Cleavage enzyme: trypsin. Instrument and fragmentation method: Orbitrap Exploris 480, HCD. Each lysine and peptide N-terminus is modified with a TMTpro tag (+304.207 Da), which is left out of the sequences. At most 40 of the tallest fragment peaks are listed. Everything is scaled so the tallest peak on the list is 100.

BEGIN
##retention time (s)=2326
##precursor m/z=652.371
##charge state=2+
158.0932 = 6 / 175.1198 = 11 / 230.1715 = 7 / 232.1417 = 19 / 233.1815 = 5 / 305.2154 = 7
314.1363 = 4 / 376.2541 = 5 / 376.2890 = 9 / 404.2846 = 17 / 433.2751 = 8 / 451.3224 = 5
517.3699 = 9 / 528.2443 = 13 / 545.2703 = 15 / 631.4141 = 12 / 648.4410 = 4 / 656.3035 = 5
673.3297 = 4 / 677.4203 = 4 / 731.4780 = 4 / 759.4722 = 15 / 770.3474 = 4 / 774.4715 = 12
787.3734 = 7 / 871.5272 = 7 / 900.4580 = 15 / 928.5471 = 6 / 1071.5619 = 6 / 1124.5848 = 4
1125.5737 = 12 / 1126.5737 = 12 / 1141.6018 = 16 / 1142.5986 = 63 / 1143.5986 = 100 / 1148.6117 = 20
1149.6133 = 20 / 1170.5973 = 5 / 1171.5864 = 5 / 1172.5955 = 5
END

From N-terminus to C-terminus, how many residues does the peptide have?
Number of residues: 9.

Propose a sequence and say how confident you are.
VLNQPSEGR
Confidence: very high, 99%

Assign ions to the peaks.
{"y1-NH3": 158.0932, "y1": 175.1198, "y2": 232.1417, "intact tag": 305.2154, "internal PSE": 314.1363, "a1": 376.2890, "b1": 404.2846, "b2": 517.3699, "y5-NH3": 528.2443, "y5": 545.2703, "b3": 631.4141, "y6-NH3": 656.3035, "y6": 673.3297, "a4": 731.4780, "b4": 759.4722, "y7-NH3": 770.3474, "y7": 787.3734, "y8": 900.4580}

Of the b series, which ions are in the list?
b1, b2, b3 and b4.